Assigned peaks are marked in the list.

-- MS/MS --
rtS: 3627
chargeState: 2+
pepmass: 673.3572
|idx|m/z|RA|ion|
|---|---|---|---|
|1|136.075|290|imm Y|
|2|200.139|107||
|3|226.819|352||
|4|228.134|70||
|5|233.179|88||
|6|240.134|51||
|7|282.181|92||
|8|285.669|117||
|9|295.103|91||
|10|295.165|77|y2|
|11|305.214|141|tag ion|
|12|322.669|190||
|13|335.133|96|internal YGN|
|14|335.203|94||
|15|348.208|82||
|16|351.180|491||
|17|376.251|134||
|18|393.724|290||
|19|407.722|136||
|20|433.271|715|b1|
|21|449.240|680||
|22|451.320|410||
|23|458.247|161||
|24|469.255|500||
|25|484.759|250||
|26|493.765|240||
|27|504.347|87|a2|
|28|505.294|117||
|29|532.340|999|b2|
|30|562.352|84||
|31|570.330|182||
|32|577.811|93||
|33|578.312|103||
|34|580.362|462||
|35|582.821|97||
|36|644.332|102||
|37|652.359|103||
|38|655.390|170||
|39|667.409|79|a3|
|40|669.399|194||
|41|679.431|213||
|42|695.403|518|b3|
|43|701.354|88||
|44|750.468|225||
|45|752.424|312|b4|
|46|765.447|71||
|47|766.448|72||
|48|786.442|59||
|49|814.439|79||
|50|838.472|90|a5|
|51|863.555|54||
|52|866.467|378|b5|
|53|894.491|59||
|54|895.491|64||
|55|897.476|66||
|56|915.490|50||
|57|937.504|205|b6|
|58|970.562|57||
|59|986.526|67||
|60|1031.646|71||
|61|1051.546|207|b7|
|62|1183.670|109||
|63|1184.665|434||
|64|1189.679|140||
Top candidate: (+304.21)-QVYGNANLY
Confidence: 0.99
Mods: a TMTpro tag on the N-terminus
Formula: C55[13C]7H93N13[15N]2O18
Calculated mass: 1344.6999 Da
Specificity: one end was not made by the enzyme
Order not fixed by the main ion series: L8-Y9

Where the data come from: The digesting enzyme was trypsin. Note that the instrument was Orbitrap Fusion Lumos.